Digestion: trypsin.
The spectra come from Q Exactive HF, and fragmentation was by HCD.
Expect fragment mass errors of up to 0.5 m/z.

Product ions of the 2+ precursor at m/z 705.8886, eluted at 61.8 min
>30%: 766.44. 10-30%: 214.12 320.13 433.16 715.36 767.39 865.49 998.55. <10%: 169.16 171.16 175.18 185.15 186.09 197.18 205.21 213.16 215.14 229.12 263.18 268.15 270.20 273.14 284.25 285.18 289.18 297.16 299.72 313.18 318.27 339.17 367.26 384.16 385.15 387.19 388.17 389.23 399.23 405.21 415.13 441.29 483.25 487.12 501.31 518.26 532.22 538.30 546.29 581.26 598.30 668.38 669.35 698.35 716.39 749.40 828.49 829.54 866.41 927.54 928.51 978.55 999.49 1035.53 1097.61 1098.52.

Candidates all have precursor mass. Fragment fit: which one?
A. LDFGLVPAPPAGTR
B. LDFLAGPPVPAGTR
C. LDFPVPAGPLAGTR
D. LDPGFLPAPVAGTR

Option A. The counts of b and y ions that match are 13 for A, 5 for B, 5 for C and 4 for D.

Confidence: confident, 99%
Assigned peaks:
m/z 175.18: y1
m/z 229.12: b2
m/z 387.19: y4-NH3
m/z 405.21: a4
m/z 415.13: b4-H2O
m/z 433.16: b4
m/z 483.25: y5-H2O
m/z 501.31: y5
m/z 546.29: b5
m/z 581.26: y6-NH3
m/z 598.30: y6
m/z 669.35: y7
m/z 749.40: y8-NH3
m/z 766.44: y8
m/z 767.39: y8 13C
m/z 865.49: y9
m/z 866.41: y9 13C
m/z 978.55: y10
m/z 1035.53: y11